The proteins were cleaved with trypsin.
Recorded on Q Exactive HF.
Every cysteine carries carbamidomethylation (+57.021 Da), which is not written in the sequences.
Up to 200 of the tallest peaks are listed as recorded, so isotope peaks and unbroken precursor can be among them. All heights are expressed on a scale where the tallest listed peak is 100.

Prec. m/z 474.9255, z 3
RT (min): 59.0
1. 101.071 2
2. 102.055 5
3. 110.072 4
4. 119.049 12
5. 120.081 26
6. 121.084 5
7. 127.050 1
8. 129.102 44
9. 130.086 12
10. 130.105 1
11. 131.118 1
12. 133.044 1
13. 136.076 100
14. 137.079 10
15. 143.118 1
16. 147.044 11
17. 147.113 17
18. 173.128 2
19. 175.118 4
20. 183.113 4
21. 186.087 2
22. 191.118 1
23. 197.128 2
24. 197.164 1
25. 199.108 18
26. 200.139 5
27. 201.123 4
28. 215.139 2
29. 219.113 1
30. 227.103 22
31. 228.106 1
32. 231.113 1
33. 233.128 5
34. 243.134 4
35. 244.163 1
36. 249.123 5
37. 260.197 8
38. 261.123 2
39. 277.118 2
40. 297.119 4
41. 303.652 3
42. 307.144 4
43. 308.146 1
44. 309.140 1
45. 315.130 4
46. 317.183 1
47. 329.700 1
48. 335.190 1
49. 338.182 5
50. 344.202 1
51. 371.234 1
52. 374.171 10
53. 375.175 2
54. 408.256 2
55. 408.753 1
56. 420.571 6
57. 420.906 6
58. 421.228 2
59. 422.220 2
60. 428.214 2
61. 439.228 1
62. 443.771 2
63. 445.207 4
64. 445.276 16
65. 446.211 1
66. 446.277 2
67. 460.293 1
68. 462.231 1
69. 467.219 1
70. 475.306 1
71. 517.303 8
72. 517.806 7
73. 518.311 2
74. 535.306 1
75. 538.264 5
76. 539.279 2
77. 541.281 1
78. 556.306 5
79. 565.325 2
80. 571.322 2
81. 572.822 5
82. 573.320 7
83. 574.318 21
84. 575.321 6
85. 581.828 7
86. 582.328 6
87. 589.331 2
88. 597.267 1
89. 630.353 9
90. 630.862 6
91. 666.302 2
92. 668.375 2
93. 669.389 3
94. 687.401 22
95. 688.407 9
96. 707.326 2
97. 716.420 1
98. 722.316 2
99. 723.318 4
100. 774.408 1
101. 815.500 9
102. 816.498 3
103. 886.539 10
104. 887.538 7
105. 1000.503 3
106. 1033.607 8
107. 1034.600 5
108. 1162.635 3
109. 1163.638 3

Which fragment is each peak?
* 101.071 = imm(Q)
* 102.055 = imm(E)
* 120.081 = imm(F)
* 121.084 = imm(F)+i
* 129.102 = y1-18
* 130.086 = y1-17
* 130.105 = y1-18+i
* 136.076 = imm(Y)
* 137.079 = imm(Y)+i
* 147.113 = y1
* 186.087 = int. GQ
* 191.118 = int. FA-28
* 199.108 = int. PE-28
* 200.139 = int. AK
* 215.139 = int. LE-28
* 219.113 = int. FA
* 227.103 = int. PE
* 228.106 = int. PE+i
* 233.128 = a2
* 243.134 = int. LE
* 249.123 = int. EF-28
* 260.197 = y2
* 261.123 = b2
* 277.118 = int. EF
* 297.119 = int. EGQ-18
* 315.130 = int. EGQ
* 344.202 = y6^2
* 371.234 = y3-17
* 374.171 = int. PEF
* 375.175 = int. PEF+i
* 408.256 = y7^2
* 420.571 = y11^3
* 420.906 = y11^3+i
* 428.214 = int. LEGQ
* 443.771 = y8^2
* 445.207 = int. PEFA
* 445.276 = y4
* 446.211 = int. PEFA+i
* 446.277 = y4+i
* 460.293 = int. FAKL
* 517.303 = y9^2
* 517.806 = y9^2+i
* 518.311 = y9^2+2i
* 556.306 = y5-18
* 572.822 = y10-18^2
* 573.320 = y10-17^2
* 574.318 = y5
* 575.321 = y5+i
* 581.828 = y10^2
* 582.328 = y10^2+i
* 630.353 = y11^2
* 669.389 = y6-18
* 687.401 = y6
* 688.407 = y6+i
* 815.500 = y7
* 816.498 = y7+i
* 886.539 = y8
* 887.538 = y8+i
* 1033.607 = y9
* 1162.635 = y10
* 1163.638 = y10+i

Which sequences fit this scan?
YPEFAKLEGQLK, probability 0.99